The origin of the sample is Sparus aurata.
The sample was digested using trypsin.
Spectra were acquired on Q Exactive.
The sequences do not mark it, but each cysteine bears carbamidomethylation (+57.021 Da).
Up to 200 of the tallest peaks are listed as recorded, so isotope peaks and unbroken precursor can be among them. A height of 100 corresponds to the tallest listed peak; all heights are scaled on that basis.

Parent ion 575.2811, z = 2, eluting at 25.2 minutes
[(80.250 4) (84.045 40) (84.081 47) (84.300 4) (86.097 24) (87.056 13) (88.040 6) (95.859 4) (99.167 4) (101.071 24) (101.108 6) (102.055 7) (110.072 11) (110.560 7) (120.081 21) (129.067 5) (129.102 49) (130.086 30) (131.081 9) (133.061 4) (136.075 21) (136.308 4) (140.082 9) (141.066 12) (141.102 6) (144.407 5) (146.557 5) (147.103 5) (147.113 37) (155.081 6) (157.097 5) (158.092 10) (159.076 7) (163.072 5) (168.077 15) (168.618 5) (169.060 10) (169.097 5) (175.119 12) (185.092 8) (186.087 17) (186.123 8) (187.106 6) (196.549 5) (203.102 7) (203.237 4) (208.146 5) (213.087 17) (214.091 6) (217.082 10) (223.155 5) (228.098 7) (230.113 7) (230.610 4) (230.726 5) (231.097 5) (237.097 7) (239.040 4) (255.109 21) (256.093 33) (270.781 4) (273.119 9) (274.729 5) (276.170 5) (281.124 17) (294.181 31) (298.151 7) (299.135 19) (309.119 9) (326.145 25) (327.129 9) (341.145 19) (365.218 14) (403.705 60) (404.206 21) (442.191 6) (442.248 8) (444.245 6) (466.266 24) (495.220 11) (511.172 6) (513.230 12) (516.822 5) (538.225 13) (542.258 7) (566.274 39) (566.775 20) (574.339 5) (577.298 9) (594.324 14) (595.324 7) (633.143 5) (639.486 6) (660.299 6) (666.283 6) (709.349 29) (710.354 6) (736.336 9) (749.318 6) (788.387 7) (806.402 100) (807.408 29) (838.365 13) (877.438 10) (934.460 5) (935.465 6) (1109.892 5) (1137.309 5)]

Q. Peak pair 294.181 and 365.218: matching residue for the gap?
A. The match is alanine (A): gap 71.037, residue mass 71.037.

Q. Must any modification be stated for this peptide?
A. None.

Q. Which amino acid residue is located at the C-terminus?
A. Lysine (K).

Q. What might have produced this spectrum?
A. QGSAPDQTAFK
Conf.: 0.99

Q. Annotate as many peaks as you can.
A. imm Q-NH3 at 84.045, imm K-NH3 at 84.081, imm D at 88.040, a(1) at 101.071, imm K at 101.108, imm F at 120.081, y(1)-H2O at 129.102, y(1)-NH3 at 130.086, internal SA-CO at 131.081, internal SA-H2O at 141.066, internal AP-CO at 141.102, y(1) at 147.113, a(2) at 158.092, internal SA at 159.076, b(2)-H2O at 168.077, b(2)-NH3 at 169.060, internal AP at 169.097, internal PD-CO at 185.092, b(2) at 186.087, internal PD at 213.087, internal PD iso1 at 214.091, internal QT at 230.113, b(3)-H2O at 255.109, b(3)-NH3 at 256.093, b(3) at 273.119, y(2)-H2O at 276.170, y(2) at 294.181, b(4)-H2O at 326.145, b(4)-NH3 at 327.129, internal PDQ at 341.145, y(3) at 365.218, y(7)++ at 403.705, y(7)++ iso1 at 404.206, internal PDQT at 442.191, y(4) at 466.266, internal PDQTA at 513.230, b(6)-H2O at 538.225, p-H2O++ at 566.274, p-H2O++ iso1 at 566.775, y(5)-NH3 at 577.298, y(5) at 594.324, y(5) iso1 at 595.324, internal PDQTAF at 660.299, b(7)-H2O at 666.283, y(6) at 709.349, y(6) iso1 at 710.354, y(7)-H2O at 788.387, y(7) at 806.402, y(7) iso1 at 807.408, b(9)-H2O at 838.365, y(8) at 877.438